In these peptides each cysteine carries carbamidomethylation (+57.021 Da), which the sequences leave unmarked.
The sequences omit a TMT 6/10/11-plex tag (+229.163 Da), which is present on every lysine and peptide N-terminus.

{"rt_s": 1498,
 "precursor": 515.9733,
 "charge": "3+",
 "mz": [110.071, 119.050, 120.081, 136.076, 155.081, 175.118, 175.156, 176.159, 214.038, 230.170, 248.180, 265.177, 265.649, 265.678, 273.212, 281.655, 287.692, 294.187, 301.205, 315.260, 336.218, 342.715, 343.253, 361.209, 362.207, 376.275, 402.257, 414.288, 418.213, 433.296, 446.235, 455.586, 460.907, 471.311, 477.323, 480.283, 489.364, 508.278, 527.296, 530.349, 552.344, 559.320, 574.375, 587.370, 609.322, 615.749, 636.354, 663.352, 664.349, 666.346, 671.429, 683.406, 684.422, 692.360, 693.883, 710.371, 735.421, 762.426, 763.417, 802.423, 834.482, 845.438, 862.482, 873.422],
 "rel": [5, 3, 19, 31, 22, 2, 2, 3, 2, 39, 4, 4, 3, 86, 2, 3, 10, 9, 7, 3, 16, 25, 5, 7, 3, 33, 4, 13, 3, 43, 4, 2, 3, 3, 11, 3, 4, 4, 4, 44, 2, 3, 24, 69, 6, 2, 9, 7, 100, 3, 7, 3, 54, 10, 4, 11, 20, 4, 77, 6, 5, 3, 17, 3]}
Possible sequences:
1) ATDFVVPGPGK 99%
PTMs: only the fixed ones | Elemental formula: C66[13C]8H118N14[15N]2O19 | Monoisotopic mass: 1544.8968 Da | Precursor mass error: +0.8 ppm | Explained intensity: 72% | From protein: Isocitrate dehydrogenase [NADP] (IDH1, A0A8V0ZPK4) | Protein's organism: Gallus gallus | Order not shown by the fragments: D3-F4
Annotation: 376.275 is y1, 433.296 is y2, 530.349 is y3, 265.678 is y3^2+, 587.370 is y4, 294.187 is y4^2+, 684.422 is y5, 342.715 is y5^2+, 301.205 is b1, 402.257 is b2, 664.349 is b4, 763.417 is b5, 862.482 is b6, 273.212 is a1, 636.354 is a4, 735.421 is a5, 155.081 is internal PG, 120.081 is imm(F), 230.170 is intact tag
Looks chimeric with: MFTTYPPTK, 3+, precursor 515.29. Ions: 477.323 is y2, 508.278 is b2, 574.375 is y3, 609.322 is b3, 671.429 is y4, 710.371 is b4

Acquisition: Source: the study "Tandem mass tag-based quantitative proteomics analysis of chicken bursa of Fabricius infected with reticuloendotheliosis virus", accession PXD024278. The specimen is from Gallus gallus. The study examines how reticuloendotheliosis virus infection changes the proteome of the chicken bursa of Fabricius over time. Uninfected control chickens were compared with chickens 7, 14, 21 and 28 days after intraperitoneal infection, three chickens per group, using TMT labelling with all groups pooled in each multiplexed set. Protein digestion was performed with trypsin. MS2 spectra: HCD, acquired on Q Exactive Plus.